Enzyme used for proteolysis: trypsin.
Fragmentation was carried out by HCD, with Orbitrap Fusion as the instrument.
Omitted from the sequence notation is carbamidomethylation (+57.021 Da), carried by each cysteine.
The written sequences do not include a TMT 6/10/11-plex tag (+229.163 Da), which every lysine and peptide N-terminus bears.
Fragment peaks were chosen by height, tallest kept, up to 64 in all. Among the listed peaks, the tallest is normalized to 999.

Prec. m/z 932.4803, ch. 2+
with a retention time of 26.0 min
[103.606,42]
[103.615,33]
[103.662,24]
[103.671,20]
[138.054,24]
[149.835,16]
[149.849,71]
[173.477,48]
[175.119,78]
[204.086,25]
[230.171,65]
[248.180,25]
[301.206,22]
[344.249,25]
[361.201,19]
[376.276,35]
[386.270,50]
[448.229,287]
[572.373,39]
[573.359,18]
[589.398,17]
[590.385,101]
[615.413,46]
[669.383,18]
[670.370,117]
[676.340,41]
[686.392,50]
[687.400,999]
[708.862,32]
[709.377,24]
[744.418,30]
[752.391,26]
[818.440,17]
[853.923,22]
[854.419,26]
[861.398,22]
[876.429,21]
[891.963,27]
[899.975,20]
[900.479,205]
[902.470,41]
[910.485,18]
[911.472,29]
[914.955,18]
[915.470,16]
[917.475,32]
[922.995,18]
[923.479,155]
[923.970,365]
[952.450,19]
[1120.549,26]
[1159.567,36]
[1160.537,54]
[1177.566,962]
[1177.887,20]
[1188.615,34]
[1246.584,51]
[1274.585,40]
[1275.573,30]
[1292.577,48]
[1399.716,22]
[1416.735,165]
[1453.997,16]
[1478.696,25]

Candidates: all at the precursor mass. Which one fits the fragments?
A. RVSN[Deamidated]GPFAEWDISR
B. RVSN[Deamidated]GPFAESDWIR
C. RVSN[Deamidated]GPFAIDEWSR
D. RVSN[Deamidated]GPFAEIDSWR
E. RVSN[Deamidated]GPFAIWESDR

Choice D (RVSN[Deamidated]GPFAEIDSWR). Looking at matched b and y ions, we get 12 for A, 12 for B, 13 for C, 17 for D and 10 for E.

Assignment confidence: almost certain
Fragment assignments: 175.119 is y(1), 230.171 is whole tag, 361.201 is y(2), 386.270 is b(1), 448.229 is y(3), 572.373 is b(3), 669.383 is b(4)-H2O, 670.370 is b(4)-NH3, 676.340 is y(5), 687.400 is b(4), 708.862 is b(11)++, 744.418 is b(5), 752.391 is b(12)++, 876.429 is y(7), 923.479 is prec-H2O++, 923.970 is prec-NH3++, 1120.549 is y(9), 1159.567 is y(10)-H2O, 1160.537 is y(10)-NH3, 1177.566 is y(10), 1188.615 is b(9), 1274.585 is y(11)-H2O, 1275.573 is y(11)-NH3, 1292.577 is y(11), 1399.716 is b(11)-NH3, 1416.735 is b(11), 1478.696 is y(13)